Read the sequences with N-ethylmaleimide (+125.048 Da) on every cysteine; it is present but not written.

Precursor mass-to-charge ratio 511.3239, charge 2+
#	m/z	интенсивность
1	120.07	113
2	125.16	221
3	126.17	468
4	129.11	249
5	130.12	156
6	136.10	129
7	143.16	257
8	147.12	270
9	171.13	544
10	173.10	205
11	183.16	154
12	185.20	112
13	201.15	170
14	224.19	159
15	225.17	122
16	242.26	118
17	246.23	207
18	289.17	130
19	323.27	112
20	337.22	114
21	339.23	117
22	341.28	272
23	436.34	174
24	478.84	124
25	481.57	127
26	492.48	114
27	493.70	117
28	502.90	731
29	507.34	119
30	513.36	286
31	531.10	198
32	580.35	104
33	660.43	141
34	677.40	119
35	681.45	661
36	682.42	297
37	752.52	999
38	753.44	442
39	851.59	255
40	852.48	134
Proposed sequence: [+42.0106]-KVAPAPAVVK (0.90)
Error: +0.1 ppm
Matched intensity: 56%
Residues whose order the peaks leave open: P4-A5, P6-A7
Interpreted peaks: 129.11 y1-H2O; 143.16 a1; 147.12 y1; 171.13 b1; 242.26 a2; 246.23 y2; 323.27 b3-H2O; 341.28 b3; 513.36 y5; 660.43 b7-NH3; 677.40 b7; 681.45 y7; 682.42 y7 13C; 752.52 y8; 753.44 y8 13C; 851.59 y9; 852.48 y9 13C

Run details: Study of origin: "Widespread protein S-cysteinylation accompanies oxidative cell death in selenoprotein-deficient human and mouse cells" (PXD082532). Species listed for the study: Homo sapiens and Mus musculus. The sample: extract: in-gel tryptic digest. enzyme=trypsin. Acquired on Orbitrap Fusion Lumos with HCD. Fragment m/z values are accurate only to about 0.5.